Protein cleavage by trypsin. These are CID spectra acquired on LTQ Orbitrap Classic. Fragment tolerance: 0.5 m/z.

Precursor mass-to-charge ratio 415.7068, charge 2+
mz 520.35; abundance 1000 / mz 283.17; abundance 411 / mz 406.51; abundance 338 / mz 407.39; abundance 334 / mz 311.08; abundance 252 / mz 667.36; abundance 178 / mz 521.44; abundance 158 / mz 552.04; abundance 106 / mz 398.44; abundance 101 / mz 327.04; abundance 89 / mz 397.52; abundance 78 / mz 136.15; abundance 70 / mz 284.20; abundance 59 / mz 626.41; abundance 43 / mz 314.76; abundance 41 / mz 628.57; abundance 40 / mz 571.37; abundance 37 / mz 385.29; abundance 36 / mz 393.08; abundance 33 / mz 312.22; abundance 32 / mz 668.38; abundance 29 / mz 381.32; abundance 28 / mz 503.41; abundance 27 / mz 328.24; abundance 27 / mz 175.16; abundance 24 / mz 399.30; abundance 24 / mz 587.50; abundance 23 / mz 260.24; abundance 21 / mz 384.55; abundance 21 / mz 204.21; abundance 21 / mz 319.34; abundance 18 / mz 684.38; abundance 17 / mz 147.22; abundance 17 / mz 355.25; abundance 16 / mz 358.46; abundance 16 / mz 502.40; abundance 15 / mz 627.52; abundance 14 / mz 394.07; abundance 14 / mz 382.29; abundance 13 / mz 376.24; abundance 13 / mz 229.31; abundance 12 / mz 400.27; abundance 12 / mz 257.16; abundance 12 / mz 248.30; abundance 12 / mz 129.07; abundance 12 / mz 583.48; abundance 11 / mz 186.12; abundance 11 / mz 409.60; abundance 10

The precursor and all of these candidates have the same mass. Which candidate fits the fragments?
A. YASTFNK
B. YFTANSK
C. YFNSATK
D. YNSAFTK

Answer: C
Matches among the b and y ions: 3 for A, 6 for B, 10 for C and 5 for D.

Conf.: high
Fragment ions:
283.17 → a2
311.08 → b2
503.41 → y5-NH3
520.35 → y5
521.44 → y5 M+1
667.36 → y6
668.38 → y6 M+1